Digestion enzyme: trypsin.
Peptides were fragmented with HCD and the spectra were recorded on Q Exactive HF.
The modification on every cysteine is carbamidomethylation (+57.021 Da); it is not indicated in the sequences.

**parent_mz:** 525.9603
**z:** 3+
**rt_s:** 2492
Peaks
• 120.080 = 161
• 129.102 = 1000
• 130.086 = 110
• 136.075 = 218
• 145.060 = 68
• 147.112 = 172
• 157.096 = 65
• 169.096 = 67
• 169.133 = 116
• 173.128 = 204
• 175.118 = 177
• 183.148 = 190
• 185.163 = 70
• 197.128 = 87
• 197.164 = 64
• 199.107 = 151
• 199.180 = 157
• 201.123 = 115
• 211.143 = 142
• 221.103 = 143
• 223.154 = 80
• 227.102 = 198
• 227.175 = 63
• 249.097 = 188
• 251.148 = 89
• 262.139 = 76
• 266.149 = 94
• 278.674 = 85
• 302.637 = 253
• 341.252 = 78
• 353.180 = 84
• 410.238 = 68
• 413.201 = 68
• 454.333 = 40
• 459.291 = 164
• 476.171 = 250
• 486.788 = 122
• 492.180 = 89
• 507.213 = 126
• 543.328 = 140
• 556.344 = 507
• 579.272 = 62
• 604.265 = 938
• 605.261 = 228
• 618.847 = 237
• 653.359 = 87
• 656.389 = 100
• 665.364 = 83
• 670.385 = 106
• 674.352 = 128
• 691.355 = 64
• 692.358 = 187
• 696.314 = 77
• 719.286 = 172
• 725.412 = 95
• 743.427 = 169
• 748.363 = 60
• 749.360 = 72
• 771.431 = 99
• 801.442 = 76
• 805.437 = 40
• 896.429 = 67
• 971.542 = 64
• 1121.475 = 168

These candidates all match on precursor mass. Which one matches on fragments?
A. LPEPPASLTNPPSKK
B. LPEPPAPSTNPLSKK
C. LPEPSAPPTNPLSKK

A. The number of matched b and y ions is 11 for A, 4 for B and 4 for C.

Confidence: almost certain
Identified fragments:
y1-H2O	129.102
y1-NH3	130.086
y1	147.112
a2	183.148
b2	211.143
int. PPA	266.149
y5++	278.674
int. PPAS	353.180
int. PPSK	410.238
y4	459.291
y5	556.344
int. PEPPAS	579.272
y12++	618.847
y6-NH3	653.359
y6	670.385
b7-H2O	674.352
b7	692.358
y7	771.431
b8	805.437
y9	971.542